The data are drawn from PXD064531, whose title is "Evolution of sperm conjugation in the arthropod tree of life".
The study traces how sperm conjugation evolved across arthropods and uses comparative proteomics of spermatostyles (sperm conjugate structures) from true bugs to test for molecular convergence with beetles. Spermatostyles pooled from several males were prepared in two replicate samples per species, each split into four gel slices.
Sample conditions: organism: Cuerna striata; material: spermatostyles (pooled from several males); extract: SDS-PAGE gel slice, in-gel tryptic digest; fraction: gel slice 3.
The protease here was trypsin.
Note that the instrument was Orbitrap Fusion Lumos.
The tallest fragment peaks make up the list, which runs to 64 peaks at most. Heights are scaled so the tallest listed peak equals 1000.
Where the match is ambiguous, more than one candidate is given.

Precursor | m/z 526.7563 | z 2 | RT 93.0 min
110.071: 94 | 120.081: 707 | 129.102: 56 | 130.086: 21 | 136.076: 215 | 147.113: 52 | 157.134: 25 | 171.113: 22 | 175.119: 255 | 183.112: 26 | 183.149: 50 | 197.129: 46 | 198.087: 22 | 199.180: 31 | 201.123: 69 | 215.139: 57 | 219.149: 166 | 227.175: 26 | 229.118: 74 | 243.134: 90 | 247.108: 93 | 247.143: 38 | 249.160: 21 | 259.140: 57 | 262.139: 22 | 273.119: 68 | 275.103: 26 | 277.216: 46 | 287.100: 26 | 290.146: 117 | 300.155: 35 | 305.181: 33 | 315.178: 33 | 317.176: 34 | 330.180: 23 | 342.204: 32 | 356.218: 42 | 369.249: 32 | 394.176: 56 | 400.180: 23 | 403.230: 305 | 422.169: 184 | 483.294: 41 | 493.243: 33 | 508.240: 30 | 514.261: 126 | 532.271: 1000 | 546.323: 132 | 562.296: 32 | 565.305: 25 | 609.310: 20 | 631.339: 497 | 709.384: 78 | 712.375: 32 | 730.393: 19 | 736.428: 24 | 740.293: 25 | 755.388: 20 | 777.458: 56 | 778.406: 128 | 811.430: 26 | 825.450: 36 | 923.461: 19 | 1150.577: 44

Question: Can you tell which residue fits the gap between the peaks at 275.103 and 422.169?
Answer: The interval measures 147.066 and matches phenylalanine (F), residue mass 147.068.

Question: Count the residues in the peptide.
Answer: 8 amino acid residues.

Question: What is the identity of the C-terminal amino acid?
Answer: R = arginine.

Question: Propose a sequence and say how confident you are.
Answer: [-17.0265]-QYFVEIDR, 99%

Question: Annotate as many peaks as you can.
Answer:
mz,ion
175.119,y1
290.146,y2
403.230,y3
532.271,y4
631.339,y5
778.406,y6
275.103,b2
422.169,b3
273.119,y2-17
514.261,y4-18
923.461,y7-18
247.108,a2
394.176,a3
201.123,internal-VE-28
215.139,internal-EI-28
219.149,internal-FV-28
229.118,internal-VE
243.134,internal-EI
247.143,internal-FV
342.204,internal-VEI
120.081,Imm-F
136.076,Imm-Y

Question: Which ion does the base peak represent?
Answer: The m/z 532.271 peak is y4, meaning the last 4 residues (EIDR), charge 1+.